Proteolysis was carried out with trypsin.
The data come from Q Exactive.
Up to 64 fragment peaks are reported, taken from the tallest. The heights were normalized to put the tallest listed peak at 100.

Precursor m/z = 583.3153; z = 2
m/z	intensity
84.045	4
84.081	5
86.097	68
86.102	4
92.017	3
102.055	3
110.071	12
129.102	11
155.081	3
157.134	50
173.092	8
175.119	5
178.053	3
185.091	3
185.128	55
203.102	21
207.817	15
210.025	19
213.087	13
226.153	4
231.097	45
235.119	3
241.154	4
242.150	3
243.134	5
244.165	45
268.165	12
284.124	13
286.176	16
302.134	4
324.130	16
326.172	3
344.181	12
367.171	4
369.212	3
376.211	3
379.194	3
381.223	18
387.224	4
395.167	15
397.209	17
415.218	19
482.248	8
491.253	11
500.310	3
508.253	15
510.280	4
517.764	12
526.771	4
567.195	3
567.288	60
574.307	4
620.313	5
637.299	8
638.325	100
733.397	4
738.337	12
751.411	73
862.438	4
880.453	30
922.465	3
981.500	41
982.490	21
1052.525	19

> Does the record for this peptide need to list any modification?
Modifications to report: none.

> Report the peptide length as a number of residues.
11 residues long.

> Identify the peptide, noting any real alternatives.
LATELAGEHPK (confident)

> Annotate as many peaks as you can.
638.325 [y6] | 751.411 [y7] | 86.097 [Imm-L/I] | 567.288 [y5] | 185.128 [b2] | 157.134 [a2] | 231.097 [int TE] | 244.165 [y2] | 981.500 [y9] | 880.453 [y8] | 203.102 [int TE-CO] | 415.218 [b4] | 1052.525 [y10] | 381.223 [y3] | 397.209 [b4-H2O] | 286.176 [b3] | 324.130 [int GEH] | 395.167 [int AGEH] | 213.087 [int TE-H2O] | 284.124 [int ATE-H2O] | 110.071 [Imm-H] | 517.764 [y10-H2O 2+] | 344.181 [int TEL] | 268.165 [b3-H2O] | 491.253 [y9 2+] | 129.102 [y1-H2O] | 482.248 [y9-H2O 2+] | 173.092 [int AT] | 84.081 [Imm-K-NH3] | 243.134 [int EL] | 620.313 [y6-H2O] | 526.771 [y10 2+] | 862.438 [y8-H2O] | 302.134 [int ATE] | 574.307 [precursor-H2O 2+] | 84.045 [Imm-E-H2O] | 226.153 [y2-H2O] | 733.397 [y7-H2O] | 387.224 [a4] | 102.055 [Imm-E] | 922.465 [b9] | 242.150 [int LAG] | 326.172 [int TEL-H2O] | 376.211 [y7 2+] | 155.081 [int AT-H2O] | 235.119 [int HP]

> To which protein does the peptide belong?
Threonine synthase (RAM_34305, A0A9R0P324), residues 200 to 210.